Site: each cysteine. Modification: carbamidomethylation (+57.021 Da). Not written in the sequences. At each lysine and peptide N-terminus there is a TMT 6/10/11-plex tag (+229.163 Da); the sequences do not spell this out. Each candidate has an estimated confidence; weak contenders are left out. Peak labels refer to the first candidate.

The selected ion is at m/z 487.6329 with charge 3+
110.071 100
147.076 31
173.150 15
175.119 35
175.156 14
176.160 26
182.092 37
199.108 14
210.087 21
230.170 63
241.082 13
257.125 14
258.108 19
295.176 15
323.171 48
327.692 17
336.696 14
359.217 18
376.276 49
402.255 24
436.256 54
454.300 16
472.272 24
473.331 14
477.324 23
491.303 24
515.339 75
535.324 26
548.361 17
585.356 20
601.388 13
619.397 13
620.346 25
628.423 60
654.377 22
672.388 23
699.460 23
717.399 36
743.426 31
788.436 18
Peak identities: 376.276 (y1 +K), 477.324 (y2 +T), 548.361 (y3 +A), 619.397 (y4 +A), 472.272 (b4), 585.356 (b5 +L), 672.388 (b6 +S), 743.426 (b7 +A), 601.388 (y4-H2O), 654.377 (b6-H2O), 230.170 (tag ion)
Top hit: GGGALSAVAATK
Probability: 99%
Chemical formula: C58[13C]8H115N15[15N]2O19; Explained intensity: 26%; Bond coverage: 8 of 11; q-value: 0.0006

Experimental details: The sample under study is from Rattus norvegicus. Sample details: strain: INS-1E; material: cell lysate; medium: Krebs-Ringer bicarbonate HEPES buffer; multiplexed conditions: high glucose 16.7 mM and low glucose 2.5 mM at 5, 30 and 60 min. Proteolytic enzyme: trypsin. The spectra were recorded on LTQ Orbitrap Elite.